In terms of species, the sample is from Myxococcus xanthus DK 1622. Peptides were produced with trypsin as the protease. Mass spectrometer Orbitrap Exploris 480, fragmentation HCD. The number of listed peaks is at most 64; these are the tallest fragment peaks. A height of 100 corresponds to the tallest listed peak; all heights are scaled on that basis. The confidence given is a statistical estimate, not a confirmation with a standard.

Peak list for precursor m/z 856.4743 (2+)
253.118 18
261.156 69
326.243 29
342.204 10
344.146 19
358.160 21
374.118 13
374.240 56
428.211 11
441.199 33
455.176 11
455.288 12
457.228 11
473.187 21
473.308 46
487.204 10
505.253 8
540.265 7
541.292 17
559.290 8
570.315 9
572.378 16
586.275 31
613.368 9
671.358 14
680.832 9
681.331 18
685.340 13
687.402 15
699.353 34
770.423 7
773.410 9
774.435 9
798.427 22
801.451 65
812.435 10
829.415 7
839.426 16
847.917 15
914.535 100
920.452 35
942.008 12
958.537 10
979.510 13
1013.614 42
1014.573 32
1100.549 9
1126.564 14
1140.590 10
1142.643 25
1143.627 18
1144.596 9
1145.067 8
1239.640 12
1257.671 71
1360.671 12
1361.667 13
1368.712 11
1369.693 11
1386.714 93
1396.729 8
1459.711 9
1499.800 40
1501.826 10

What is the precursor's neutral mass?
From (m/z − 1.00728) × 2 we get 1710.934 Da.

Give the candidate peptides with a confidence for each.
* VLIEDEVLNDVVINK (confidence 0.99)

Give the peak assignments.
261.156 -> y2, 374.240 -> y3, 473.308 -> y4, 572.378 -> y5, 687.402 -> y6, 801.451 -> y7, 914.535 -> y8, 1142.643 -> y10, 1257.671 -> y11, 1386.714 -> y12, 1499.800 -> y13, 326.243 -> b3, 455.288 -> b4, 570.315 -> b5, 699.353 -> b6, 798.427 -> b7, 1140.590 -> b10, 1239.640 -> b11, 1368.712 -> y12-H2O, 1369.693 -> y12-NH3, 685.340 -> y12-NH3²⁺, 671.358 -> a6, 342.204 -> EVL internal, 344.146 -> DEV internal, 358.160 -> IED internal, 374.118 -> EDE internal, 457.228 -> DEVL internal, 473.187 -> EDEV internal, 487.204 -> IEDE internal

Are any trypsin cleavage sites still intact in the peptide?
No missed sites.

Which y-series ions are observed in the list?
y2, y3, y4, y5, y6, y7, y8, y10, y11, y12 and y13.